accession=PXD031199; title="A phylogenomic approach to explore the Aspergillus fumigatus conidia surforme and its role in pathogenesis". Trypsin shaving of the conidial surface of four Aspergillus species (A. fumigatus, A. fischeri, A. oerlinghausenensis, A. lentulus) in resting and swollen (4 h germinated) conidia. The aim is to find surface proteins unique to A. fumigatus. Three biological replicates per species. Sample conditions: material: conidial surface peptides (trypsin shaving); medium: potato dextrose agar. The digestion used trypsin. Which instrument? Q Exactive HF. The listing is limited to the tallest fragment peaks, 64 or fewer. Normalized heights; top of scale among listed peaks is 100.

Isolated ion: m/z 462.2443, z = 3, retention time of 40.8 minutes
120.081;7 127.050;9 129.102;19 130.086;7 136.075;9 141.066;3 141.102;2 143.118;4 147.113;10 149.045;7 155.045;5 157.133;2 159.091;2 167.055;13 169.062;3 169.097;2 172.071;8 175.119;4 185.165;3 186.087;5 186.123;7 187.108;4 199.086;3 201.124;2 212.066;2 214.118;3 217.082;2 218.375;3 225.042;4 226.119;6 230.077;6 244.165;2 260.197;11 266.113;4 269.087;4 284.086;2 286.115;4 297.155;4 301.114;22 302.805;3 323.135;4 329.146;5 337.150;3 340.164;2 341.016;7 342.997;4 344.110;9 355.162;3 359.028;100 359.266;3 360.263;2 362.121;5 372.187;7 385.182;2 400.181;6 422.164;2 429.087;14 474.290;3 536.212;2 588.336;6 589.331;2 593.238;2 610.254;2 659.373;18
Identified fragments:
147.11 y1 +K
260.20 y2 +L
359.27 y3 +V
474.29 y4 +D
588.34 y5 +N
659.37 y6 +A
172.07 b2 +GN
286.12 b3 +N
385.18 b4 +V
129.10 y1-H2O
130.09 y1-NH3
155.05 b2-NH3
269.09 b3-NH3
610.25 b7-NH3
Candidate: GNNVANGVANDVLK, near certain, 99%
PTMs: none
Chemical formula: C57H97N19O21
Monoisotopic mass: 1383.7106 Da
Backbone bonds with an ion: 9 of 13
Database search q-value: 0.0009
From protein: Uncharacterized protein (AFUA_4G09310, Q4WPH8)
Residues: 183-196
Residues the ladder does not order: G1-N2, A5-V8